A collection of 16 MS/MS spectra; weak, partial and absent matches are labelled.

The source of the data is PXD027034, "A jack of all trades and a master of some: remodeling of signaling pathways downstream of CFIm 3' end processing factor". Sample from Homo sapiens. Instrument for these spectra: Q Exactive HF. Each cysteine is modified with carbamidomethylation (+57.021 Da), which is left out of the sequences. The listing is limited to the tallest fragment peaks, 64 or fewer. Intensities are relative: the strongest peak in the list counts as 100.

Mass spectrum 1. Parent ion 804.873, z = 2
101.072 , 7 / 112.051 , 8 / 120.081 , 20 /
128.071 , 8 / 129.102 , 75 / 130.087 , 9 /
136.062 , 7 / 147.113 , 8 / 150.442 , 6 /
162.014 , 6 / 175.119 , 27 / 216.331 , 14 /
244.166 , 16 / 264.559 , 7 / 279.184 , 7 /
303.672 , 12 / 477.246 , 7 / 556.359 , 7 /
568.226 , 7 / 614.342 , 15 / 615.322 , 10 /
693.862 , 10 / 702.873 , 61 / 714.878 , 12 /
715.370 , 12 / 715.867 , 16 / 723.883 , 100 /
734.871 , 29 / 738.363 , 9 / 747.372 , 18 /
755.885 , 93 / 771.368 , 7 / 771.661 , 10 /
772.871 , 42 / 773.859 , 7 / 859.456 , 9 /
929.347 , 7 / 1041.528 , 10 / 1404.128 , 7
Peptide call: no peptide assigned
Precursor neutral mass: 1607.731 Da

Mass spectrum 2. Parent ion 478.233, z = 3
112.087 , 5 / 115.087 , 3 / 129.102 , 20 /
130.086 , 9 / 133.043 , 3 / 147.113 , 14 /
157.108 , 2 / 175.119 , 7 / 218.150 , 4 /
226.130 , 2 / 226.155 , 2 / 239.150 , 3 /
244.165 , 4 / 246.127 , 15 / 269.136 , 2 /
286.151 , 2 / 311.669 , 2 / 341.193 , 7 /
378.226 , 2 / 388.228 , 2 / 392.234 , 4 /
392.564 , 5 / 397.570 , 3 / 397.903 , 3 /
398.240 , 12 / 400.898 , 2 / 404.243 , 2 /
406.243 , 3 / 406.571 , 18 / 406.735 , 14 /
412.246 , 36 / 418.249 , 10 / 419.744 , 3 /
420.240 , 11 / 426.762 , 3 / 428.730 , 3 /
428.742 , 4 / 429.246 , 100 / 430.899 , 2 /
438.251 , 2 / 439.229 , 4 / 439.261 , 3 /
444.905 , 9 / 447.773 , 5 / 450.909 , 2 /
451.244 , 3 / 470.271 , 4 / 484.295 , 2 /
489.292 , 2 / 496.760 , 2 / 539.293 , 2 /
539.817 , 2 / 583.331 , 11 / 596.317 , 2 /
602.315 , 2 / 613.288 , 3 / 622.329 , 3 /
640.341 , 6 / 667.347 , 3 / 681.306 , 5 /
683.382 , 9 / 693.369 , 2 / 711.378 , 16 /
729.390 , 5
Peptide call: KEKPET[+79.9663]KT[+79.9663]LAK, probability 99%
Chemical formula: C56H103N15O24P2
Protein: Triadin (TRDN, Q13061)
Precursor neutral mass: 1431.677 Da
Stretches of unproven order: K1-T6, K7-L9
Peak identities:
112.087 , 5 = n/a / 115.087 , 3 = n/a / 129.102 , 20 = y1-18 /
130.086 , 9 = y1-17 / 133.043 , 3 = n/a / 147.113 , 14 = y1 /
157.108 , 2 = n/a / 175.119 , 7 = n/a / 218.150 , 4 = y2 /
226.130 , 2 = n/a / 226.155 , 2 = n/a / 239.150 , 3 = n/a /
244.165 , 4 = n/a / 246.127 , 15 = n/a / 269.136 , 2 = n/a /
286.151 , 2 = n/a / 311.669 , 2 = y5-18(2+) / 341.193 , 7 = n/a /
378.226 , 2 = n/a / 388.228 , 2 = n/a / 392.234 , 4 = n/a /
392.564 , 5 = n/a / 397.570 , 3 = n/a / 397.903 , 3 = n/a /
398.240 , 12 = n/a / 400.898 , 2 = n/a / 404.243 , 2 = n/a /
406.243 , 3 = n/a / 406.571 , 18 = n/a / 406.735 , 14 = n/a /
412.246 , 36 = b7-98(2+) / 418.249 , 10 = n/a / 419.744 , 3 = n/a /
420.240 , 11 = n/a / 426.762 , 3 = n/a / 428.730 , 3 = n/a /
428.742 , 4 = n/a / 429.246 , 100 = n/a / 430.899 , 2 = n/a /
438.251 , 2 = n/a / 439.229 , 4 = n/a / 439.261 , 3 = n/a /
444.905 , 9 = n/a / 447.773 , 5 = n/a / 450.909 , 2 = n/a /
451.244 , 3 = n/a / 470.271 , 4 = n/a / 484.295 , 2 = n/a /
489.292 , 2 = n/a / 496.760 , 2 = n/a / 539.293 , 2 = y9-98(2+) /
539.817 , 2 = n/a / 583.331 , 11 = n/a / 596.317 , 2 = n/a /
602.315 , 2 = n/a / 613.288 , 3 = n/a / 622.329 , 3 = y5-18 /
640.341 , 6 = y5 / 667.347 , 3 = n/a / 681.306 , 5 = n/a /
683.382 , 9 = n/a / 693.369 , 2 = n/a / 711.378 , 16 = n/a /
729.390 , 5 = n/a

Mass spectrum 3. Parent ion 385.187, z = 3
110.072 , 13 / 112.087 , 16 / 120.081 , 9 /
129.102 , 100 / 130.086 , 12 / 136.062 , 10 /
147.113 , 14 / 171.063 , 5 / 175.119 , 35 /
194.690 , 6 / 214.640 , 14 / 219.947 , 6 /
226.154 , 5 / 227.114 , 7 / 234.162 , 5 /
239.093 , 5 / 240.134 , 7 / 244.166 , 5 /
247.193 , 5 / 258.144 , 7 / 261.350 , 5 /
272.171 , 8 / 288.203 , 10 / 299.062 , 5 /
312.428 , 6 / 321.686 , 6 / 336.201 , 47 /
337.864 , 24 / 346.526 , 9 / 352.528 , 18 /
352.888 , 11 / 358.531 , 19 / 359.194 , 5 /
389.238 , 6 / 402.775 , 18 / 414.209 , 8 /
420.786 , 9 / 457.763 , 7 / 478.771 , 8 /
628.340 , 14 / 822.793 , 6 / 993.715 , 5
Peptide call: no reliable match
Precursor neutral mass: 1152.539 Da

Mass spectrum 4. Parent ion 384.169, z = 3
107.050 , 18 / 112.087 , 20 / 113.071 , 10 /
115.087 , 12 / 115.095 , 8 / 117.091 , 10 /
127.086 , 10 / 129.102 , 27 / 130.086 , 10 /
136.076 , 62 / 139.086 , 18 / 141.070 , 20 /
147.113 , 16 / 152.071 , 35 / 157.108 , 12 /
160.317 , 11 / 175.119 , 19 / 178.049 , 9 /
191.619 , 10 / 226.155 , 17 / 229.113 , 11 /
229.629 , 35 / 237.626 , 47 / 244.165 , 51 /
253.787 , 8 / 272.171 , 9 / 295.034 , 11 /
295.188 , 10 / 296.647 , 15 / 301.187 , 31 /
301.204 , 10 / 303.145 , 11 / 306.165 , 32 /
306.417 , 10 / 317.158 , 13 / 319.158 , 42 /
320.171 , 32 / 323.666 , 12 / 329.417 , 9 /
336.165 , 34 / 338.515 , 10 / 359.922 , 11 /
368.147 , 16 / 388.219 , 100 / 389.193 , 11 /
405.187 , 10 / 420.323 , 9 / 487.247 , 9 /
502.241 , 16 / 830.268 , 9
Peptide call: no reliable match
Precursor neutral mass: 1149.485 Da

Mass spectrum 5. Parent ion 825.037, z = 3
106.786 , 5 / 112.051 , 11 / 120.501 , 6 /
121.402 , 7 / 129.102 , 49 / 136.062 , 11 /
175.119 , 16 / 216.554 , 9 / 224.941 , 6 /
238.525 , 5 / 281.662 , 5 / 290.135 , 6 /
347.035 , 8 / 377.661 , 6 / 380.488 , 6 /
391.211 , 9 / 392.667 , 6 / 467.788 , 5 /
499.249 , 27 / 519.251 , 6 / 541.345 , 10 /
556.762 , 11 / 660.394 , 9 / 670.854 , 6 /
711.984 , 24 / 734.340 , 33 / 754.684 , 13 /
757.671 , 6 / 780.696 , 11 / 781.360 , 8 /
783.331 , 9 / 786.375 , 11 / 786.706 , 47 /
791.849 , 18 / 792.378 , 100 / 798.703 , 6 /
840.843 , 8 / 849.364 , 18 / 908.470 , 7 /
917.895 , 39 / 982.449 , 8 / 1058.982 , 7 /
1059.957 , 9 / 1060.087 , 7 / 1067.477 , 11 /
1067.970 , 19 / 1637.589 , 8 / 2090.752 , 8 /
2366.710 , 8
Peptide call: unknown
Precursor neutral mass: 2472.089 Da

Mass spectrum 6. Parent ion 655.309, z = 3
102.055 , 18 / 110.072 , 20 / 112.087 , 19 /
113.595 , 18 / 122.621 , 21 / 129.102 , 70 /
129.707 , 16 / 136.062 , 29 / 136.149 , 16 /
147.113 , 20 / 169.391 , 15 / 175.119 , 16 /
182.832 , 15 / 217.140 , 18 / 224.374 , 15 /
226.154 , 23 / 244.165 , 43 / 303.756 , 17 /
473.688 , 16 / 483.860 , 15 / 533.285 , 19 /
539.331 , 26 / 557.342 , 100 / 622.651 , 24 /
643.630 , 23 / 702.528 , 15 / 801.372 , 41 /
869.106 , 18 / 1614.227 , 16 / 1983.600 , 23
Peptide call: no confident match
Precursor neutral mass: 1962.905 Da

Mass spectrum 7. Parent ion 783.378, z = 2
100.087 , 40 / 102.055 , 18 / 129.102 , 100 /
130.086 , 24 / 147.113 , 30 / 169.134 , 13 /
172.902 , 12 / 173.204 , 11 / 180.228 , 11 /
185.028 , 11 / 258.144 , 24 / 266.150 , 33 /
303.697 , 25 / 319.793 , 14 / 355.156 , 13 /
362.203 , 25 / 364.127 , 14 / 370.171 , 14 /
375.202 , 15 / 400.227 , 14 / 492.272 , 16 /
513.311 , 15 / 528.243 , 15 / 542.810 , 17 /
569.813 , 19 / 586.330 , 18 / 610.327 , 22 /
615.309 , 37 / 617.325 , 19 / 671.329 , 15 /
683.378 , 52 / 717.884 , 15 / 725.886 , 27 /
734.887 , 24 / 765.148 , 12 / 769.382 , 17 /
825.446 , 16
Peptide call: not identified
Precursor neutral mass: 1564.741 Da

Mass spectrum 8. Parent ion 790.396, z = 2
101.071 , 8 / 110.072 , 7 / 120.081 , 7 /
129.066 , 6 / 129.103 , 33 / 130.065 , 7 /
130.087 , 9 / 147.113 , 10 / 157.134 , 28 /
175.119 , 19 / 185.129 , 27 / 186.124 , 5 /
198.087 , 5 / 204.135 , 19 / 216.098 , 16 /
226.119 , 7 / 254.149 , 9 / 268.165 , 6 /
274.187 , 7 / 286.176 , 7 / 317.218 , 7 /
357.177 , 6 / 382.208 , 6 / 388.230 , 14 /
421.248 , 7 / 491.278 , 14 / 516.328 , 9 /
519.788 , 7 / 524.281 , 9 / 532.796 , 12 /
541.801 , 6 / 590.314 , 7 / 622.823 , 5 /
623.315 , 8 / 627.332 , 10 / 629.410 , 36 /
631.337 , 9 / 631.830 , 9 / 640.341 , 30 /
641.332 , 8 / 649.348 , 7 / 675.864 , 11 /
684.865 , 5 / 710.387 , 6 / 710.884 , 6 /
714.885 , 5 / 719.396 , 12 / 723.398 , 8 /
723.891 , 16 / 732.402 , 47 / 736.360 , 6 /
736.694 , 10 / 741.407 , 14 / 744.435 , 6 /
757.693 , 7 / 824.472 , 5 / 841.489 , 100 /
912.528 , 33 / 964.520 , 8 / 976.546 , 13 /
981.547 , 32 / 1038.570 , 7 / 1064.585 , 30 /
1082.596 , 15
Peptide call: LATNTS[+79.9663]APDLKNVR, probability 98%
Chemical formula: C63H111N20O25P
Protein: Microtubule-associated protein 4 (MAP4, P27816)
Precursor neutral mass: 1578.777 Da
Stretches of unproven order: L1-A2, N4-S6
Peak identities:
101.071 , 8 = n/a / 110.072 , 7 = n/a / 120.081 , 7 = n/a /
129.066 , 6 = n/a / 129.103 , 33 = n/a / 130.065 , 7 = n/a /
130.087 , 9 = n/a / 147.113 , 10 = n/a / 157.134 , 28 = a2 /
175.119 , 19 = y1 / 185.129 , 27 = b2 / 186.124 , 5 = n/a /
198.087 , 5 = int(TN-18) / 204.135 , 19 = n/a / 216.098 , 16 = int(TN) /
226.119 , 7 = n/a / 254.149 , 9 = n/a / 268.165 , 6 = b3-18 /
274.187 , 7 = y2 / 286.176 , 7 = b3 / 317.218 , 7 = n/a /
357.177 , 6 = n/a / 382.208 , 6 = b4-18 / 388.230 , 14 = y3 /
421.248 , 7 = y7(2+) / 491.278 , 14 = y9-98(2+) / 516.328 , 9 = y4 /
519.788 , 7 = n/a / 524.281 , 9 = n/a / 532.796 , 12 = n/a /
541.801 , 6 = y10-98(2+) / 590.314 , 7 = n/a / 622.823 , 5 = n/a /
623.315 , 8 = n/a / 627.332 , 10 = n/a / 629.410 , 36 = y5 /
631.337 , 9 = n/a / 631.830 , 9 = n/a / 640.341 , 30 = n/a /
641.332 , 8 = b7-98 / 649.348 , 7 = y12-98(2+) / 675.864 , 11 = n/a /
684.865 , 5 = y13-98(2+) / 710.387 , 6 = n/a / 710.884 , 6 = n/a /
714.885 , 5 = n/a / 719.396 , 12 = n/a / 723.398 , 8 = n/a /
723.891 , 16 = n/a / 732.402 , 47 = n/a / 736.360 , 6 = n/a /
736.694 , 10 = n/a / 741.407 , 14 = precursor-98(2+) / 744.435 , 6 = y6 /
757.693 , 7 = n/a / 824.472 , 5 = n/a / 841.489 , 100 = y7 /
912.528 , 33 = y8 / 964.520 , 8 = n/a / 976.546 , 13 = n/a /
981.547 , 32 = y9-98 / 1038.570 , 7 = n/a / 1064.585 , 30 = n/a /
1082.596 , 15 = y10-98

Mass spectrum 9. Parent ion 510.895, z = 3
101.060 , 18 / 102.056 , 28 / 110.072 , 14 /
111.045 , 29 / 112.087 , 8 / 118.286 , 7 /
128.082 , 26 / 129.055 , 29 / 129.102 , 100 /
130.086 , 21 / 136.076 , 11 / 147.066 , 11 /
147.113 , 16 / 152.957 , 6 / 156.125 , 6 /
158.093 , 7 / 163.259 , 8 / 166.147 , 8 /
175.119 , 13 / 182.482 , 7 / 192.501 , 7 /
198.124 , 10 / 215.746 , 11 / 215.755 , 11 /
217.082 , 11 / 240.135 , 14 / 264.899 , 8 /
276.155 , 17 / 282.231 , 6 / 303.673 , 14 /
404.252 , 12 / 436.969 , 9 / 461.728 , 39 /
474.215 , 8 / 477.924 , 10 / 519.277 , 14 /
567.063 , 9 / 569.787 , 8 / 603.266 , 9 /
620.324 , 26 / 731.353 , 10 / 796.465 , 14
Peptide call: KS[+79.9663]SLGNDETDKEK, probability 55% / KSS[+79.9663]LGNDETDKEK, probability 40%
Too few site-determining ions to place the modification firmly.
Protein: Protein cordon-bleu (COBL, O75128)
Precursor neutral mass: 1529.663 Da
Peak identities (top candidate):
101.060 , 18 = n/a / 102.056 , 28 = immonium E / 110.072 , 14 = n/a /
111.045 , 29 = n/a / 112.087 , 8 = n/a / 118.286 , 7 = n/a /
128.082 , 26 = n/a / 129.055 , 29 = n/a / 129.102 , 100 = y1-18 /
130.086 , 21 = y1-17 / 136.076 , 11 = n/a / 147.066 , 11 = n/a /
147.113 , 16 = y1 / 152.957 , 6 = n/a / 156.125 , 6 = n/a /
158.093 , 7 = n/a / 163.259 , 8 = n/a / 166.147 , 8 = n/a /
175.119 , 13 = n/a / 182.482 , 7 = n/a / 192.501 , 7 = n/a /
198.124 , 10 = b2-98 / 215.746 , 11 = n/a / 215.755 , 11 = n/a /
217.082 , 11 = n/a / 240.135 , 14 = n/a / 264.899 , 8 = n/a /
276.155 , 17 = y2 / 282.231 , 6 = n/a / 303.673 , 14 = n/a /
404.252 , 12 = y3 / 436.969 , 9 = n/a / 461.728 , 39 = n/a /
474.215 , 8 = n/a / 477.924 , 10 = n/a / 519.277 , 14 = y4 /
567.063 , 9 = n/a / 569.787 , 8 = n/a / 603.266 , 9 = n/a /
620.324 , 26 = y5 / 731.353 , 10 = y6-18 / 796.465 , 14 = n/a

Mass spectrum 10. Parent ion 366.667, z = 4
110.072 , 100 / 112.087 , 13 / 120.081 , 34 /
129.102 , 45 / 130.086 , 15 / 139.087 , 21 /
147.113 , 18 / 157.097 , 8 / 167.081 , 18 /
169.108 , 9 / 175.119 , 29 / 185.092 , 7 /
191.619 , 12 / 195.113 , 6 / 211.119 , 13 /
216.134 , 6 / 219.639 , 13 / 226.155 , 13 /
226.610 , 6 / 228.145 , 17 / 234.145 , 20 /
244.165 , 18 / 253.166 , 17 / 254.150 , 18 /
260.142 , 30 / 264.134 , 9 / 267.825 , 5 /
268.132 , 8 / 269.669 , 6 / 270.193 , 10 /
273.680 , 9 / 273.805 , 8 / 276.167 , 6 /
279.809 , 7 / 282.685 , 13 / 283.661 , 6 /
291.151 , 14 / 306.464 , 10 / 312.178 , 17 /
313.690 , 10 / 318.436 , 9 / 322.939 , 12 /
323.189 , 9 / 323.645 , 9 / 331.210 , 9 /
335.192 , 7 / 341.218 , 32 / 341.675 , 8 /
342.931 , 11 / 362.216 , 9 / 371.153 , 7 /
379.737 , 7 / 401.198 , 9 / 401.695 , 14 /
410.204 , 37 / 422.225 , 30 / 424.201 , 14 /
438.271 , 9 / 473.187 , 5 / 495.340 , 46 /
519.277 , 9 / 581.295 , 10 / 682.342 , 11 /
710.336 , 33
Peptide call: ARHFS[+79.9663]EHPSTSK, probability 99%
Chemical formula: C59H91N20O22P
Protein: 17S U2 SnRNP complex component HTATSF1 (HTATSF1, O43719)
Precursor neutral mass: 1462.639 Da
Stretches of unproven order: A1-R2, H3-H7
Peak identities:
110.072 , 100 = immonium H / 112.087 , 13 = immonium R-17 / 120.081 , 34 = immonium F /
129.102 , 45 = y1-18 / 130.086 , 15 = y1-17 / 139.087 , 21 = n/a /
147.113 , 18 = y1 / 157.097 , 8 = n/a / 167.081 , 18 = n/a /
169.108 , 9 = n/a / 175.119 , 29 = n/a / 185.092 , 7 = n/a /
191.619 , 12 = n/a / 195.113 , 6 = n/a / 211.119 , 13 = b2-17 /
216.134 , 6 = y2-18 / 219.639 , 13 = n/a / 226.155 , 13 = n/a /
226.610 , 6 = n/a / 228.145 , 17 = b2 / 234.145 , 20 = y2 /
244.165 , 18 = n/a / 253.166 , 17 = n/a / 254.150 , 18 = n/a /
260.142 , 30 = y5(2+) / 264.134 , 9 = n/a / 267.825 , 5 = n/a /
268.132 , 8 = n/a / 269.669 , 6 = n/a / 270.193 , 10 = n/a /
273.680 , 9 = n/a / 273.805 , 8 = n/a / 276.167 , 6 = n/a /
279.809 , 7 = n/a / 282.685 , 13 = n/a / 283.661 , 6 = n/a /
291.151 , 14 = b5-98(2+) / 306.464 , 10 = n/a / 312.178 , 17 = n/a /
313.690 , 10 = n/a / 318.436 , 9 = n/a / 322.939 , 12 = n/a /
323.189 , 9 = n/a / 323.645 , 9 = n/a / 331.210 , 9 = n/a /
335.192 , 7 = y3 / 341.218 , 32 = n/a / 341.675 , 8 = n/a /
342.931 , 11 = n/a / 362.216 , 9 = n/a / 371.153 , 7 = n/a /
379.737 , 7 = n/a / 401.198 , 9 = n/a / 401.695 , 14 = n/a /
410.204 , 37 = n/a / 422.225 , 30 = y4 / 424.201 , 14 = b7-98(2+) /
438.271 , 9 = n/a / 473.187 , 5 = b7(2+) / 495.340 , 46 = n/a /
519.277 , 9 = y5 / 581.295 , 10 = b5-98 / 682.342 , 11 = n/a /
710.336 , 33 = b6-98

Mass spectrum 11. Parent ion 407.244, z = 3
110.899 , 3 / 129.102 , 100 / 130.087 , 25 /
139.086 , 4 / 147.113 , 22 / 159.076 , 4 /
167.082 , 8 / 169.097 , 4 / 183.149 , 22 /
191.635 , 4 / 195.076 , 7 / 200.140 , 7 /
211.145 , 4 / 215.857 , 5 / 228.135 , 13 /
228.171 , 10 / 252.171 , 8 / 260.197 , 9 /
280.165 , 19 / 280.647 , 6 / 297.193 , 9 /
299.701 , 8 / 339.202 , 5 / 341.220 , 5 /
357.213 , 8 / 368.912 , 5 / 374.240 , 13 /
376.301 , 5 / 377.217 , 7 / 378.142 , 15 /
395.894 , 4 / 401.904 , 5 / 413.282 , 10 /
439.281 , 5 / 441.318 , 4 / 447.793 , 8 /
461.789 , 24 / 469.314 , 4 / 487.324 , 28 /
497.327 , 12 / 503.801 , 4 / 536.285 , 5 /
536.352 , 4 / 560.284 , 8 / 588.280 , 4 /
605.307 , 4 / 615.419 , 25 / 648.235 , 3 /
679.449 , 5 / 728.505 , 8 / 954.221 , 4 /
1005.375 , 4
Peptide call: KVS[+79.9663]PIKINLK, probability 99%
Chemical formula: C53H99N14O16P
Protein: Zinc fingers and homeoboxes protein 3 (ZHX3, Q9H4I2)
Precursor neutral mass: 1218.710 Da
Stretches of unproven order: K1-V2
Peak identities:
110.899 , 3 = n/a / 129.102 , 100 = y1-18 / 130.087 , 25 = y1-17 /
139.086 , 4 = n/a / 147.113 , 22 = y1 / 159.076 , 4 = n/a /
167.082 , 8 = n/a / 169.097 , 4 = n/a / 183.149 , 22 = n/a /
191.635 , 4 = n/a / 195.076 , 7 = n/a / 200.140 , 7 = int(IN-28) /
211.145 , 4 = b2-17 / 215.857 , 5 = n/a / 228.135 , 13 = int(IN) /
228.171 , 10 = b2 / 252.171 , 8 = n/a / 260.197 , 9 = y2 /
280.165 , 19 = n/a / 280.647 , 6 = n/a / 297.193 , 9 = b3-98 /
299.701 , 8 = y5-17(2+) / 339.202 , 5 = n/a / 341.220 , 5 = int(INL) /
357.213 , 8 = y3-17 / 368.912 , 5 = n/a / 374.240 , 13 = y3 /
376.301 , 5 = n/a / 377.217 , 7 = n/a / 378.142 , 15 = b3-17 /
395.894 , 4 = n/a / 401.904 , 5 = n/a / 413.282 , 10 = y7(2+) /
439.281 , 5 = n/a / 441.318 , 4 = n/a / 447.793 , 8 = y8-98(2+) /
461.789 , 24 = n/a / 469.314 , 4 = y4-18 / 487.324 , 28 = y4 /
497.327 , 12 = y9-98(2+) / 503.801 , 4 = n/a / 536.285 , 5 = n/a /
536.352 , 4 = n/a / 560.284 , 8 = n/a / 588.280 , 4 = b5-17 /
605.307 , 4 = b5 / 615.419 , 25 = y5 / 648.235 , 3 = n/a /
679.449 , 5 = int(PIKINL) / 728.505 , 8 = y6 / 954.221 , 4 = n/a /
1005.375 , 4 = n/a

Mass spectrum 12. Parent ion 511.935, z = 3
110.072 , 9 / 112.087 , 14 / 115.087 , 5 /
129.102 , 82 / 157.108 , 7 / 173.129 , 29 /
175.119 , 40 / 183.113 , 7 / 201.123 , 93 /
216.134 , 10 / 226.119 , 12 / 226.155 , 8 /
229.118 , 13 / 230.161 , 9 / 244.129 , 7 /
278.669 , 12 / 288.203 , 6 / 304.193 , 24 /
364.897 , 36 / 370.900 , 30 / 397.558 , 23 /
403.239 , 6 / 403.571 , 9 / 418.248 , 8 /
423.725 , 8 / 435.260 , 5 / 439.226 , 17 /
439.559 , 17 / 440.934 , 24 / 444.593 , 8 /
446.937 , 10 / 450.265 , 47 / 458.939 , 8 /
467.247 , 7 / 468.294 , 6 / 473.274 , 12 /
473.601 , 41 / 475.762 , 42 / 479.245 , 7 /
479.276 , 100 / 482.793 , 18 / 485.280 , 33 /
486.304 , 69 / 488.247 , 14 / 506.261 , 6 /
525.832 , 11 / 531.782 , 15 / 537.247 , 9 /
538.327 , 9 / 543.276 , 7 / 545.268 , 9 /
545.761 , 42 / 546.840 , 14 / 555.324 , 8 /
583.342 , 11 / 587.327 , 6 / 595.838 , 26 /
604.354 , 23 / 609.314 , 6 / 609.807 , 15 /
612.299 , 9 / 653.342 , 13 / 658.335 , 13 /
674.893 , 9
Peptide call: DLDKPRRS[+79.9663]PTLR, probability 99%
Chemical formula: C61H109N22O22P
Protein: Pre-mRNA-splicing factor 38A (PRPF38A, Q8NAV1)
Precursor neutral mass: 1532.783 Da
Stretches of unproven order: D1-L2, P5-S8, P9-T10
Peak identities:
110.072 , 9 = n/a / 112.087 , 14 = immonium R-17 / 115.087 , 5 = n/a /
129.102 , 82 = n/a / 157.108 , 7 = y1-18 / 173.129 , 29 = n/a /
175.119 , 40 = y1 / 183.113 , 7 = n/a / 201.123 , 93 = a2 /
216.134 , 10 = n/a / 226.119 , 12 = n/a / 226.155 , 8 = n/a /
229.118 , 13 = b2 / 230.161 , 9 = n/a / 244.129 , 7 = n/a /
278.669 , 12 = n/a / 288.203 , 6 = y2 / 304.193 , 24 = n/a /
364.897 , 36 = n/a / 370.900 , 30 = n/a / 397.558 , 23 = y9(3+) /
403.239 , 6 = n/a / 403.571 , 9 = n/a / 418.248 , 8 = n/a /
423.725 , 8 = n/a / 435.260 , 5 = n/a / 439.226 , 17 = n/a /
439.559 , 17 = n/a / 440.934 , 24 = n/a / 444.593 , 8 = n/a /
446.937 , 10 = n/a / 450.265 , 47 = n/a / 458.939 , 8 = n/a /
467.247 , 7 = n/a / 468.294 , 6 = y4-18 / 473.274 , 12 = n/a /
473.601 , 41 = n/a / 475.762 , 42 = b8-98(2+) / 479.245 , 7 = n/a /
479.276 , 100 = precursor-98(3+) / 482.793 , 18 = y8-98(2+) / 485.280 , 33 = n/a /
486.304 , 69 = y4 / 488.247 , 14 = n/a / 506.261 , 6 = precursor-17(3+) /
525.832 , 11 = n/a / 531.782 , 15 = y8(2+) / 537.247 , 9 = n/a /
538.327 , 9 = n/a / 543.276 , 7 = n/a / 545.268 , 9 = n/a /
545.761 , 42 = n/a / 546.840 , 14 = y9-98(2+) / 555.324 , 8 = y5-98 /
583.342 , 11 = n/a / 587.327 , 6 = n/a / 595.838 , 26 = n/a /
604.354 , 23 = y10-98(2+) / 609.314 , 6 = n/a / 609.807 , 15 = n/a /
612.299 , 9 = n/a / 653.342 , 13 = y10(2+) / 658.335 , 13 = n/a /
674.893 , 9 = n/a

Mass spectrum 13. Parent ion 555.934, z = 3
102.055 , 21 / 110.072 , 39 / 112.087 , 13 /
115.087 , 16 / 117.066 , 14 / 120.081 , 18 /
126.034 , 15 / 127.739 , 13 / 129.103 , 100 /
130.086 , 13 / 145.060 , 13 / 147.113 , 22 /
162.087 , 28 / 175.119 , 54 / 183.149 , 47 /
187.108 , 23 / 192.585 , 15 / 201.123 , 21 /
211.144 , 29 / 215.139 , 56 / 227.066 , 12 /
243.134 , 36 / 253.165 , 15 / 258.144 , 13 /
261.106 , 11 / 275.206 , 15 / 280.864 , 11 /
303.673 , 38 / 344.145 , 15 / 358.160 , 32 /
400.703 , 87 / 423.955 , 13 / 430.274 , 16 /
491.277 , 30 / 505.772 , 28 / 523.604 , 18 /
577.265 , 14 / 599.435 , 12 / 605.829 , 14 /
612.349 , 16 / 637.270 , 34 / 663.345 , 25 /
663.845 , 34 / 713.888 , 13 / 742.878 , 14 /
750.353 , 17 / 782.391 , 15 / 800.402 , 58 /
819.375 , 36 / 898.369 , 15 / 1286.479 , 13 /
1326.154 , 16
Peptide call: none found
Precursor neutral mass: 1664.780 Da

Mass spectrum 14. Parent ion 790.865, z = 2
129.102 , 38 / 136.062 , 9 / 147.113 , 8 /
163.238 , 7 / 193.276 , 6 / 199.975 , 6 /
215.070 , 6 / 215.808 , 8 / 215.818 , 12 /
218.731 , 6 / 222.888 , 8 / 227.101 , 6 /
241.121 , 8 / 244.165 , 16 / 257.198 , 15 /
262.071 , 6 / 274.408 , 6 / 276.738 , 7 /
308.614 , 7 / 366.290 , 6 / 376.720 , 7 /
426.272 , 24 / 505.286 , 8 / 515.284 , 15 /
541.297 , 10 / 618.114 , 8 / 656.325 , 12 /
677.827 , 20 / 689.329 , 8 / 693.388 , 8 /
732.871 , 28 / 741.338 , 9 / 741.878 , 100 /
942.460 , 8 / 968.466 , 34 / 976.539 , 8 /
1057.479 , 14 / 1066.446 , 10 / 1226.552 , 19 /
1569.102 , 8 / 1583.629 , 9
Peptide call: unknown
Precursor neutral mass: 1579.715 Da

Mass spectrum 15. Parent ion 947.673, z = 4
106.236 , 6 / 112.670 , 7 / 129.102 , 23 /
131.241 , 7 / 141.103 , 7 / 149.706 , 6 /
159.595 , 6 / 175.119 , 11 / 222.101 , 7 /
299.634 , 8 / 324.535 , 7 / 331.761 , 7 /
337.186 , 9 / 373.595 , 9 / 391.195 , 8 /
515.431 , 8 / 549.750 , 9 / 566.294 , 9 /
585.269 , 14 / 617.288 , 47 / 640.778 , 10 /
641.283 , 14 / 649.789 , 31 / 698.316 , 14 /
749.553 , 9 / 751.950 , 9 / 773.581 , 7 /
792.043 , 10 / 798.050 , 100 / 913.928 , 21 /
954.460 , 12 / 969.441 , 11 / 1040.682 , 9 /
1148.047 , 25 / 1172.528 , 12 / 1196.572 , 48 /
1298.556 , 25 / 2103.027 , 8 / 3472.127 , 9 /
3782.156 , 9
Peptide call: unassigned
Precursor neutral mass: 3786.663 Da

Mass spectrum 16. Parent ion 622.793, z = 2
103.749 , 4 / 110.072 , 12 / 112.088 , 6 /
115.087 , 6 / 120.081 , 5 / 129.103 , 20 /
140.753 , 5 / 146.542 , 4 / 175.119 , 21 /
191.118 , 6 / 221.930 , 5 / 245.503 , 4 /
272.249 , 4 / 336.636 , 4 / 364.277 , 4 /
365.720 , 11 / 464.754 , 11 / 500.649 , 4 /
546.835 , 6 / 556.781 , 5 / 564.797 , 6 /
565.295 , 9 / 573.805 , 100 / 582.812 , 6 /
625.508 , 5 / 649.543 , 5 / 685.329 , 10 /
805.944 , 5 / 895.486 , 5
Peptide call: not identified
Precursor neutral mass: 1243.571 Da